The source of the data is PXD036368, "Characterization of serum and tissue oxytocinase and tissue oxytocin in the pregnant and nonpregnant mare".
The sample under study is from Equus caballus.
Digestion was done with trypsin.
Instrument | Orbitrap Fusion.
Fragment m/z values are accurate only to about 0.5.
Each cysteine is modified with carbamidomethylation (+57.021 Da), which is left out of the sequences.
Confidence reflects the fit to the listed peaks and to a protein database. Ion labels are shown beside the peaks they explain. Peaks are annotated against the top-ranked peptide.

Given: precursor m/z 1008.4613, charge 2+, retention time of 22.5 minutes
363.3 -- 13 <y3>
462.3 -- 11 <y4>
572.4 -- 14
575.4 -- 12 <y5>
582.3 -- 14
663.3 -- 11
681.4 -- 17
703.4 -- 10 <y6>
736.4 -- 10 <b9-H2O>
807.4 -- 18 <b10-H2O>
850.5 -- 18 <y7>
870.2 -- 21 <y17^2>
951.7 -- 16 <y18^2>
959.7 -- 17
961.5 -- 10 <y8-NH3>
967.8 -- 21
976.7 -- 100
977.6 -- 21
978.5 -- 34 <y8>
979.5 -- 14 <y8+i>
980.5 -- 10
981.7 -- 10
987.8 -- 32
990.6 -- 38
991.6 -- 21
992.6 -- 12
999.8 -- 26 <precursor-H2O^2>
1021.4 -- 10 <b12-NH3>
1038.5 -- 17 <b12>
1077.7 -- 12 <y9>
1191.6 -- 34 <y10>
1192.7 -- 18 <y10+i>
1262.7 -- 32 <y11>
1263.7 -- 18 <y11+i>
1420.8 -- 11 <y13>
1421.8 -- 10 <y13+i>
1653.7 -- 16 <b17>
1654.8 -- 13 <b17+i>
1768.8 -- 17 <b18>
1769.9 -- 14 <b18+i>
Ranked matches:
1) GGYGGGM[+15.9949]SAANVQM[+15.9949]QLVDTK | secure, 99%
Molecular formula: C82H134N24O31S2; Calculated monoisotopic mass: 2014.9088 Da; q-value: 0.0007; Taxon: Equus caballus; Precursor neutral mass: 2014.908 Da; Stretches of unproven order: G4-M7, S8-A9, T19-K20